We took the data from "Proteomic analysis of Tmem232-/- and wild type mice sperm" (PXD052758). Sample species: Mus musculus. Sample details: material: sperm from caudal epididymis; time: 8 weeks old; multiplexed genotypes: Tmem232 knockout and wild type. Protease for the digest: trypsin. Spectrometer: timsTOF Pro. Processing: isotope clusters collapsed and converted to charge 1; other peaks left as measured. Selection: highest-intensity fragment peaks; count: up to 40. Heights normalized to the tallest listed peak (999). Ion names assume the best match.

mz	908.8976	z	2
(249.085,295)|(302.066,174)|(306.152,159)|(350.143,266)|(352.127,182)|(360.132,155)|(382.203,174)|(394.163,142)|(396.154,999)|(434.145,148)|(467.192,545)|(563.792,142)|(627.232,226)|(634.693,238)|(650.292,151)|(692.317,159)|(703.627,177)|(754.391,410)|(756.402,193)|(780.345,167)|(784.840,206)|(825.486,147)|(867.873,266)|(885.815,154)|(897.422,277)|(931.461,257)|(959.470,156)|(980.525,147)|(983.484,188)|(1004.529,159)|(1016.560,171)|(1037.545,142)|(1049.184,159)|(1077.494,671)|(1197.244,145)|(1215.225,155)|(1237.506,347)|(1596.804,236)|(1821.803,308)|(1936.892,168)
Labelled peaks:
306.152 y_2
754.391 y_6
1077.494 y_8
1237.506 y_9
784.840 y_12²⁺
249.085 b_2
396.154 b_3
467.192 b_4
First choice: M(+15.99)TFALC(+57.02)C(+57.02)YSLTFMR (0.90)
Error: -0.5 ppm
Matched intensity: 38%
Bond coverage: 7 of 13
Organism: Mus musculus
Residues whose order the peaks leave open: M1-T2, C7-Y8, S9-F12, M13-R14